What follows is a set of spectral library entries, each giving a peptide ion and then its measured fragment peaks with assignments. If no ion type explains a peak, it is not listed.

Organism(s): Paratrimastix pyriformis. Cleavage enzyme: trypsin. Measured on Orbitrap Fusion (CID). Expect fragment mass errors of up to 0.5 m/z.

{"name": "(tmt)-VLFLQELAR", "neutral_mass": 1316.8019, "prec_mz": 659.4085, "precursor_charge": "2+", "mzs": [301.2,329.3,342.2,359.3,360.3,414.4,442.3,488.2,561.4,589.3,616.3,650.3,702.5,729.4,830.5,876.5,959.6,989.7,1072.7,1143.8], "intensities": [24,41,4,28,5,6,33,7,5,47,15,18,33,20,27,48,65,100,21,19], "label": ["a1","b1","y3-NH3","y3","y3 M+1","a2","b2","y4","a3","b3","y5","prec-H2O^2","b4","y6","b5","y7","b6","y8","b7","b8"]}
Chance of being right: 0.99